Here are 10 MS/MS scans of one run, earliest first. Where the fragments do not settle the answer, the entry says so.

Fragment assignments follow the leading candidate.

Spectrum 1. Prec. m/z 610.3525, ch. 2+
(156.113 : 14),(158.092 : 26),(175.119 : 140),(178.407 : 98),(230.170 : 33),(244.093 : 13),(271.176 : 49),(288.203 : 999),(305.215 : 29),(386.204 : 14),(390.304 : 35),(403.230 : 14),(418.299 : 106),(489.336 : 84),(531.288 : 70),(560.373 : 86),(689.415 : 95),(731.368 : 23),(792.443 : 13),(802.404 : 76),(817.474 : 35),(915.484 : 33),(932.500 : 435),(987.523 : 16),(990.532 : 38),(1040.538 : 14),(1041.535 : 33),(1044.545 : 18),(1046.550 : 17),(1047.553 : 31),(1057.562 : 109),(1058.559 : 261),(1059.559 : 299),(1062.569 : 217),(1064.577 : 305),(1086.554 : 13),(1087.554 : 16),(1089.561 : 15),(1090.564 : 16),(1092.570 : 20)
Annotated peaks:
ion	m/z
y1-NH3	158.092
y1	175.119
QD internal	244.093
y2-NH3	271.176
y2	288.203
whole tag	305.215
y3-NH3	386.204
a1	390.304
y3	403.230
b1	418.299
b2	489.336
y4	531.288
b3	560.373
b4	689.415
y6	731.368
y7	802.404
b5	817.474
b6	932.500
Proposed peptide: [TMTpro]-LAAEQDIR
Reliability: almost certain
Formula: C46[13C]7H91N13[15N]2O17; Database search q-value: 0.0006; Observed mass: 1218.690 Da

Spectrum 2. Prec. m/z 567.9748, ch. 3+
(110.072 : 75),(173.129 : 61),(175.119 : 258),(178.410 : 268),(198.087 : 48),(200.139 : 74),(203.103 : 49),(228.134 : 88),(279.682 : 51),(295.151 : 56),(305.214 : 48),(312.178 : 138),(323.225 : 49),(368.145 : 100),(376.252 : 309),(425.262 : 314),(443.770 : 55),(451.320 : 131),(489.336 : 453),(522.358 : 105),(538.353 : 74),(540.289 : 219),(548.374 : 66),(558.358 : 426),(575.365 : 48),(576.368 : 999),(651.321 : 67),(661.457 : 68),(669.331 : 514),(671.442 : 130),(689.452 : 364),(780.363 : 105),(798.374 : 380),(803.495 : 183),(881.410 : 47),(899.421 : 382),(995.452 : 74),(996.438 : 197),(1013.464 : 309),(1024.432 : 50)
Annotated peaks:
ion	m/z
immonium H	110.072
y1	175.119
LN-CO internal	200.139
LN internal	228.134
y2-NH3	295.151
whole tag	305.214
y2	312.178
b1	376.252
y3	425.262
b2	489.336
y4	540.289
a3	548.374
b3-H2O	558.358
b3	576.368
y5-H2O	651.321
a4	661.457
y5	669.331
b4-H2O	671.442
b4	689.452
y6-H2O	780.363
y6	798.374
b5	803.495
y7-H2O	881.410
y7	899.421
y8-H2O	995.452
y8-NH3	996.438
y8	1013.464
Proposed peptide: [TMTpro]-ALSLNTEEDIHR
Reliability: almost certain
Formula: C66[13C]7H121N19[15N]2O25; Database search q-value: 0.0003; Observed mass: 1700.903 Da

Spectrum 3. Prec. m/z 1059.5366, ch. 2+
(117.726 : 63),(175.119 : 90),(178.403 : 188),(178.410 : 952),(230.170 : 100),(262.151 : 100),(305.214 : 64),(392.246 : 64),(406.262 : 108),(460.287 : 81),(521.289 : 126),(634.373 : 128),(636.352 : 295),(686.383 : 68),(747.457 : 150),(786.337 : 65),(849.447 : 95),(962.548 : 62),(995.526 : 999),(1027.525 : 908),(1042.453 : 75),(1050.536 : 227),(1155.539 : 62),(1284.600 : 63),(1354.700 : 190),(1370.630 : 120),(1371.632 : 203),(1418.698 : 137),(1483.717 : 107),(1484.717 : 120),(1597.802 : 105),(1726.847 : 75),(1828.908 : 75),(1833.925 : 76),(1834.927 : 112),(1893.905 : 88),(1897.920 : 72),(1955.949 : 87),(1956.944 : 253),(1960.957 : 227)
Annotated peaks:
ion	m/z
y1	175.119
y2	262.151
whole tag	305.214
b1	392.246
b2	521.289
b3	634.373
b4	747.457
y6	786.337
y8	1042.453
precursor-H2O^2	1050.536
y9	1155.539
y12	1484.717
y13	1597.802
Proposed peptide: [TMTpro]-SELLSQ[Deamidated]LQQHEEESR
Reliability: more likely than not
Also possible: [TMTpro]-SELLSQLQQHEEESR selected as M+1 (less likely)
The extra dalton could be deamidation or an isotope peak.
Observed mass: 2117.059 Da

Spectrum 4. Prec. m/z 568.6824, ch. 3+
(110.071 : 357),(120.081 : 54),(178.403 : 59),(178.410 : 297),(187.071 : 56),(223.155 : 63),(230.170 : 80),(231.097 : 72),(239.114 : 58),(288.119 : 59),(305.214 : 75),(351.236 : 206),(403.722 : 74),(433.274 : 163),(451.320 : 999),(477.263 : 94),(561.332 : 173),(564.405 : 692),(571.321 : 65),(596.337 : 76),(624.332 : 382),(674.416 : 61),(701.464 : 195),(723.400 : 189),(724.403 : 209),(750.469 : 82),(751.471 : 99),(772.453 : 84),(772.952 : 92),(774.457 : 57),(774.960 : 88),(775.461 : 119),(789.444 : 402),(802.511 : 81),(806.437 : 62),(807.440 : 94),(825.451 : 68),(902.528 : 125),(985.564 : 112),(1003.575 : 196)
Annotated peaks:
ion	m/z
immonium H	110.071
TH internal	239.114
whole tag	305.214
y3^2	351.236
b1	433.274
y1	451.320
b2	561.332
y2	564.405
b3	674.416
y3	701.464
b4	789.444
y4	802.511
b5	902.528
b6-H2O	985.564
b6	1003.575
Proposed peptide: [TMTpro]-QQLDLTHLK[TMTpro]
Reliability: almost certain
Formula: C64[13C]14H132N16[15N]4O21; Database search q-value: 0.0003; Observed mass: 1703.025 Da

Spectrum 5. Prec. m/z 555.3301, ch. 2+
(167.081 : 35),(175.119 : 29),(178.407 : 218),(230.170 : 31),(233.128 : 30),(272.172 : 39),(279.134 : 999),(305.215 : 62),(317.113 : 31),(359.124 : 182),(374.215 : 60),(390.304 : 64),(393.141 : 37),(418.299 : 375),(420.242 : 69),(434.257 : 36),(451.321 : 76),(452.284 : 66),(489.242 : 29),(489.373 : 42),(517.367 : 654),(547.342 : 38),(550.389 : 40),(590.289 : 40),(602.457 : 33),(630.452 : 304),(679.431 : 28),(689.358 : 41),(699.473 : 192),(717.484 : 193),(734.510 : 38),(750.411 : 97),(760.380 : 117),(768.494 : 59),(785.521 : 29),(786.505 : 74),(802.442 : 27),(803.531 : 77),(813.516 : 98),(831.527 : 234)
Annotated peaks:
ion	m/z
y2	279.134
whole tag	305.215
a1	390.304
b1	418.299
a2	489.373
b2	517.367
a3	602.457
b3	630.452
b4-H2O	699.473
b4	717.484
a5	803.531
b5-H2O	813.516
b5	831.527
Proposed peptide: [TMTpro]-LVISNPY
Reliability: highly likely
Formula: C46[13C]7H85N9[15N]2O14; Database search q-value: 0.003; Observed mass: 1108.646 Da

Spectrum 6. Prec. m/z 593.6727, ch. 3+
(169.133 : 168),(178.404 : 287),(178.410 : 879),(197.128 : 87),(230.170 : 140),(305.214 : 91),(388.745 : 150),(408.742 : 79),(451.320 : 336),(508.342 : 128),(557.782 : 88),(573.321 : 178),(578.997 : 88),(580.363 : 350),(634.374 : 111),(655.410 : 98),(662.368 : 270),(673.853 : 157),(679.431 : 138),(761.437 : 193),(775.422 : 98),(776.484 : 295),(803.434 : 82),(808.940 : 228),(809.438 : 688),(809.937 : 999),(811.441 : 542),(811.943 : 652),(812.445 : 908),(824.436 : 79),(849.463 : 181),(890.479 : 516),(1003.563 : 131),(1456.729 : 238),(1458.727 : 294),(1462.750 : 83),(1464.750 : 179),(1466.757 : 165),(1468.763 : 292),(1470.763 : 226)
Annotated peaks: nothing assigned
Proposed peptide: unknown
Observed mass: 1777.996 Da

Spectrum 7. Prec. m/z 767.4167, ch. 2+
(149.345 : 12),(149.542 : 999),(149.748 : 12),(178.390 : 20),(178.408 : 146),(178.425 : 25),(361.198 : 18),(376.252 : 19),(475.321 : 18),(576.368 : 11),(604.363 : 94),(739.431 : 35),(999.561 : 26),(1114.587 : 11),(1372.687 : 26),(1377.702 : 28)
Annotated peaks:
ion	m/z
y2	361.198
y8	999.561
y9	1114.587
Proposed peptide: [TMTpro]-DDSPLIVEWR
Reliability: highly likely
Formula: C63[13C]7H109N15[15N]2O21; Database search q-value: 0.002; Observed mass: 1532.819 Da

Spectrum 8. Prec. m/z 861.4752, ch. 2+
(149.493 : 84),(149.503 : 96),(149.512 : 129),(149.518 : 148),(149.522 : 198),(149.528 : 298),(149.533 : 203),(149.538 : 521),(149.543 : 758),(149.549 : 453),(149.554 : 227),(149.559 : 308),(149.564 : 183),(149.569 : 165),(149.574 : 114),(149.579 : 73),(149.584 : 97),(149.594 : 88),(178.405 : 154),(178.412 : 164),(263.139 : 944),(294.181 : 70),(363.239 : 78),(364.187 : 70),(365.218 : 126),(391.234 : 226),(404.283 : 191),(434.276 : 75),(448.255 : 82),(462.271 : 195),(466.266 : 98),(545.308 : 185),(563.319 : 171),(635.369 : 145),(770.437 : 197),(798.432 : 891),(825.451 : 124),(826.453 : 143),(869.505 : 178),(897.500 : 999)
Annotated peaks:
ion	m/z
y2	263.139
VPP internal	294.181
y3	364.187
PPVA internal	365.218
VPPP internal	391.234
b1	404.283
PPPVA internal	462.271
PPVAT internal	466.266
PPPVAT internal	563.319
b4	635.369
a5	770.437
b5	798.432
y8	825.451
a6	869.505
b6	897.500
Proposed peptide: [TMTpro]-VSSGYVPPPVATPF
Reliability: highly likely
Formula: C76[13C]7H125N15[15N]2O22; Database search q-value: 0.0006; Observed mass: 1720.936 Da

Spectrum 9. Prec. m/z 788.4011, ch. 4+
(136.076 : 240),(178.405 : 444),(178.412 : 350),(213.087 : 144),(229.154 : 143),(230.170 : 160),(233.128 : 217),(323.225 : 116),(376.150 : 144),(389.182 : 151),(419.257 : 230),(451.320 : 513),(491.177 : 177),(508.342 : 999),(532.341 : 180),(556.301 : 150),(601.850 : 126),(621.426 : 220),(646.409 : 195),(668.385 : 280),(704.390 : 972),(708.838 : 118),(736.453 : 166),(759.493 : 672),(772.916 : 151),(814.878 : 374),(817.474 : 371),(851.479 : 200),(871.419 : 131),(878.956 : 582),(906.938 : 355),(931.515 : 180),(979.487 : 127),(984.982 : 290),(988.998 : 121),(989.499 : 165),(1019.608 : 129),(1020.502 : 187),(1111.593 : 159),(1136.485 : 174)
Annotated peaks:
ion	m/z
immonium Y	136.076
PYD internal	376.150
GAPY internal	389.182
b1	419.257
y1	451.320
PYDD internal	491.177
y2	508.342
b2	532.341
y7^2	556.301
y3	621.426
b4	704.390
y4	736.453
b5	817.474
y5	851.479
y14^2	878.956
b6	931.515
y16^2	988.998
y16^2+i	989.499
y7	1111.593
Proposed peptide: [TMTpro]-NIGDINQDGYPDIAVGAPYDDLGK[TMTpro] with a sodium ion in place of a proton (+21.982 Da); the site is not settled
Reliability: highly likely
Observed mass: 3149.575 Da

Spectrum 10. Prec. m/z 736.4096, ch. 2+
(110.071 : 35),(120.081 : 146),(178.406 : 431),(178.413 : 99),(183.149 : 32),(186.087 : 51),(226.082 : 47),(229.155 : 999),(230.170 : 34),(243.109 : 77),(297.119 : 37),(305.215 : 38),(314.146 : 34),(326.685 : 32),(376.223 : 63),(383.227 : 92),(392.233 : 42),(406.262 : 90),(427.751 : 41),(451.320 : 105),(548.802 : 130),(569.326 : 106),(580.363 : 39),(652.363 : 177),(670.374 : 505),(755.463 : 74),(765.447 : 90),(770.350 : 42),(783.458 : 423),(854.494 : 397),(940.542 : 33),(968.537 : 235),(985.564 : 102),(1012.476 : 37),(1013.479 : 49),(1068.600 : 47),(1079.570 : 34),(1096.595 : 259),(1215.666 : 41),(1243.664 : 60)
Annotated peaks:
ion	m/z
immonium F	120.081
AN internal	186.087
y2	229.155
NQ internal	243.109
whole tag	305.215
ANQ internal	314.146
y3	376.223
b1	406.262
b2	569.326
b3-H2O	652.363
b3	670.374
a4	755.463
b4-H2O	765.447
b4	783.458
b5	854.494
a6	940.542
b6	968.537
a7	1068.600
b7-NH3	1079.570
b7	1096.595
a8	1215.666
b8	1243.664
Proposed peptide: [TMTpro]-TYTIANQFPL
Reliability: almost certain
Formula: C63[13C]7H107N13[15N]2O19; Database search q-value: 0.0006; Observed mass: 1470.805 Da

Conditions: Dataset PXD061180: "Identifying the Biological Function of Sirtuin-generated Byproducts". The analysed material came from Homo sapiens. Experimental condition: strain: HCT116; material: cell lysate; extract: soluble fraction after 48-58 °C heat gradient; multiplexed treatments: water control, O-acetyl-ADP-ribose, ADP-ribose, nicotinamide, NAD, AMP (1 mM each). Proteolysis was carried out with trypsin. Data were collected with HCD fragmentation on Orbitrap Fusion Lumos.